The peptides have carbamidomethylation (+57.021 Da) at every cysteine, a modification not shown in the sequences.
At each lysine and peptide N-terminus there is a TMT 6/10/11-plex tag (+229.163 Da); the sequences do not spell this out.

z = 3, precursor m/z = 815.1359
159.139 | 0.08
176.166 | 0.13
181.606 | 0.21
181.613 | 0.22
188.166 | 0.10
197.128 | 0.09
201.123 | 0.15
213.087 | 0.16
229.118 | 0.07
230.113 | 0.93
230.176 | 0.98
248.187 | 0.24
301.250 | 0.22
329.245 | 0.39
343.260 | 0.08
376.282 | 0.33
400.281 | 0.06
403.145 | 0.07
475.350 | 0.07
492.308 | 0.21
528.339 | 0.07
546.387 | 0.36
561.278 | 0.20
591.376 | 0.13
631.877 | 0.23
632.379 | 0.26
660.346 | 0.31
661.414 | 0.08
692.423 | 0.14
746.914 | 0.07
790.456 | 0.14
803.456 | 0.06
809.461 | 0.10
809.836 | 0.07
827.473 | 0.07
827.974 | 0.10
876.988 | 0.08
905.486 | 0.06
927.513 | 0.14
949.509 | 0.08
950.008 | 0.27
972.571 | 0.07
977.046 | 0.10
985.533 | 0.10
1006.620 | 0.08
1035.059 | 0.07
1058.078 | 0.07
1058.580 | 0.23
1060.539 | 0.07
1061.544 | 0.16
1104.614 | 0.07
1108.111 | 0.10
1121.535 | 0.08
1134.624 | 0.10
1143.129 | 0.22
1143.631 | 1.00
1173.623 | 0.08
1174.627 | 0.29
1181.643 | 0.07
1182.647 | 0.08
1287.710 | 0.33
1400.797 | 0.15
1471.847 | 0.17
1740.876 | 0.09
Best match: VYVTFLNDKDEDAVK
Probability: 99%
Chemical formula: C103[13C]12H182N21[15N]3O33
Backbone bonds with an ion: 11 of 14
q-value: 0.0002
From protein: Ribosome-binding factor A (rbfA, P0A7G4)
Species: Escherichia coli
Fragment ions: [(301.250, "a1"), (329.245, "b1"), (376.282, "y1"), (475.350, "y2"), (492.308, "b2"), (546.387, "y3"), (591.376, "b3"), (631.877, "y7++"), (632.379, "y7++ isotope"), (661.414, "y4"), (692.423, "b4"), (790.456, "y5"), (809.461, "precursor-NH3+++"), (827.473, "b10++"), (827.974, "b10++ isotope"), (905.486, "y6"), (949.509, "b12++"), (1058.078, "y14++"), (1181.643, "b8"), (1182.647, "b8 isotope")]

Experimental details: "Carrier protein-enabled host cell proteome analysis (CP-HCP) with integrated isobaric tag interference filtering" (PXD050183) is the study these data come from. The sample is from Escherichia coli. Sample details: strain: DH5-alpha; material: cell lysate digest; medium: LB broth. Peptides were produced with trypsin as the protease. Instrument: Orbitrap Fusion (fragmentation by HCD).